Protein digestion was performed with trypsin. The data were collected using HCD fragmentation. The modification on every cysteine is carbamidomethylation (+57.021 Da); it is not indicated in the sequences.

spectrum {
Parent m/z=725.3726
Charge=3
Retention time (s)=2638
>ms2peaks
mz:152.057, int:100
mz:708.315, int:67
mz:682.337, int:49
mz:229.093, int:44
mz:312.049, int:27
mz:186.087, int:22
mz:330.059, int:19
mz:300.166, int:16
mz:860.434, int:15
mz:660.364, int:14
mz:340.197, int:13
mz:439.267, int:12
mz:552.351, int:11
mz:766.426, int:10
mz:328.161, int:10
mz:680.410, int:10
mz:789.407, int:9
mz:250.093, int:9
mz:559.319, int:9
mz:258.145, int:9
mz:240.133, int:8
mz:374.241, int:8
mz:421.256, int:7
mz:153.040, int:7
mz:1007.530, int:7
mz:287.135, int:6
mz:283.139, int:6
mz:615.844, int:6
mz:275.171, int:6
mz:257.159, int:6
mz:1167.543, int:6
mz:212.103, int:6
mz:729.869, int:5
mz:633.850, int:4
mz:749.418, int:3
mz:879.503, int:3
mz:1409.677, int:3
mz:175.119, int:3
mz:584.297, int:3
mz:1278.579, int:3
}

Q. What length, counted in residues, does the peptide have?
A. Length: 19 residues.

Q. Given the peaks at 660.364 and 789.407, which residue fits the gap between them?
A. With a residue mass of 129.043, glutamate (E) matches the gap of 129.043.

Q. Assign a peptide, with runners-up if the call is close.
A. (+43.01)-ANVPNKVIQCFAETGQVQK (very strong)

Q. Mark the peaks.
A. 275.171 (y2 +QK), 374.241 (y3 +V), 559.319 (y5 +GQ), 660.364 (y6 +T), 789.407 (y7 +E), 1167.543 (y10 +CFA), 229.093 (b2 +(+43.01)-AN), 328.161 (b3 +V), 766.426 (b7), 879.503 (b8 +I), 584.297 (b10^2 +QC), 257.159 (y2-H2O), 258.145 (y2-NH3), 1278.579 (y11-NH3), 300.166 (a3), 287.135 (int(TGQ)), 340.197 (int(PNK)), 439.267 (int(VPNK)), 552.351 (int(PNKVI)), 680.410 (int(PNKVIQ))

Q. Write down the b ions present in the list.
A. b2, b3, b7, b8 and b10.

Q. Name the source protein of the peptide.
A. Clathrin heavy chain 1 (CLTC, Q00610), residues 482 to 500.

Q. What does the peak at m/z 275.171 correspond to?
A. m/z 275.171 = y2; the last 2 residues (QK), charge 1+.